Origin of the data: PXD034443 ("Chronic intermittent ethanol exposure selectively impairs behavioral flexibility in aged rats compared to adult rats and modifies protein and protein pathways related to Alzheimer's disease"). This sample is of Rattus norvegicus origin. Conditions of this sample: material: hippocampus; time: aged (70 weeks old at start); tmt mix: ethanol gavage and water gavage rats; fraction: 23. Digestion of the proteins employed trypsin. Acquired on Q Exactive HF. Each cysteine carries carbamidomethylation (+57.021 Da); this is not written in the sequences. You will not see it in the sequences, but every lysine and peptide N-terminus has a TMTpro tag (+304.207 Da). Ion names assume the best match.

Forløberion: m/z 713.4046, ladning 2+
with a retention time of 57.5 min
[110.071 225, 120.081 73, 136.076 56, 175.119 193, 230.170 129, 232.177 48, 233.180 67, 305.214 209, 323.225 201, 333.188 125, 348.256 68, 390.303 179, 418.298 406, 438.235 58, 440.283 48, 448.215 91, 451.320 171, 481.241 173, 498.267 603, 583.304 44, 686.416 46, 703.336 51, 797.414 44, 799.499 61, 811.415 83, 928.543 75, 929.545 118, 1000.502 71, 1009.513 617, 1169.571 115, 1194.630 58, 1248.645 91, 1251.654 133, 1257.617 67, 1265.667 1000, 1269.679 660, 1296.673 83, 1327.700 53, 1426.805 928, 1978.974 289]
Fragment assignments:
y1	175.119
y4	498.267
y7	797.414
b1	418.298
b4	686.416
b5	799.499
b6	928.543
y4-NH3	481.241
a1	390.303
whole tag	305.214
Assignment: LPNGLEPPER
Confidence in the match: firm
Modifications: only the fixed ones | Elemental formula: C57[13C]7H105N15[15N]2O19 | Theoretical neutral mass: 1424.7948 Da | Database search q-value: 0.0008 | Measured neutral mass: 1424.795 Da | Order taken from the database: P2-N3, P7-E9